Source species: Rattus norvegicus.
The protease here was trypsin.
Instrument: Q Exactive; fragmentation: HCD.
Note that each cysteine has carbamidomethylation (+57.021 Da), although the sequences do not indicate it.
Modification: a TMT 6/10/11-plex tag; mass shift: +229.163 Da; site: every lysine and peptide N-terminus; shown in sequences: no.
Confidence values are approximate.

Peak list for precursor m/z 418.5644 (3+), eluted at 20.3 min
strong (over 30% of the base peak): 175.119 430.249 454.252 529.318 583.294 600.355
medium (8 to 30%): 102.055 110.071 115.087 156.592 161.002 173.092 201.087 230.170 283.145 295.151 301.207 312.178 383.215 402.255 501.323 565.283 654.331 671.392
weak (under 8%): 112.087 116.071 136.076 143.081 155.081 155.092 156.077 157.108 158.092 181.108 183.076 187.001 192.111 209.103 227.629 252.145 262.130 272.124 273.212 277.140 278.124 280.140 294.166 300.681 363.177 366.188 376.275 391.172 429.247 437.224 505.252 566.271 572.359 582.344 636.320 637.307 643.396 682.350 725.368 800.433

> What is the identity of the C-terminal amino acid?
Residue: arginine (R).

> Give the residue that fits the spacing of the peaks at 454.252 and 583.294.
gap=129.042; residue=glutamate (E); residue mass=129.043

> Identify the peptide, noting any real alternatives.
AEVAAEAAHR (confidence 0.99)

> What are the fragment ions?
y1+ at 175.12, y2+ at 312.18, y2++ at 156.59, y3+ at 383.22, y3++ at 192.11, y4+ at 454.25, y4++ at 227.63, y5+ at 583.29, y6+ at 654.33, y7+ at 725.37, b1+ at 301.21, b2+ at 430.25, b3+ at 529.32, b4+ at 600.36, b5+ at 671.39, b6+ at 800.43, y1-H2O+ at 157.11, y1-NH3+ at 158.09, y2-H2O+ at 294.17, y2-NH3+ at 295.15, y3-NH3+ at 366.19, y4-NH3+ at 437.22, y5-H2O+ at 565.28, y5-NH3+ at 566.27, y5-H2O++ at 283.15, y6-H2O+ at 636.32, y6-NH3+ at 637.31, b4-H2O+ at 582.34, a1+ at 273.21, a2+ at 402.26, a3+ at 501.32, a4+ at 572.36, a5+ at 643.40, int. AA-CO at 115.09, int. AA at 143.08, int. AE-CO at 173.09, int. AH-CO at 181.11, int. AE-H2O at 183.08, int. AE at 201.09, int. AH at 209.10, int. AAE at 272.12, int. AAH at 280.14, imm. E at 102.06, imm. H at 110.07, imm. R-NH3 at 112.09, intact tag at 230.17

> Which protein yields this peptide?
Ubiquitin-like modifier activating enzyme 7 (Uba7, A0A8I6G652), residues 480 to 489 (shared; other genes: 1).

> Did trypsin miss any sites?
Count: 0.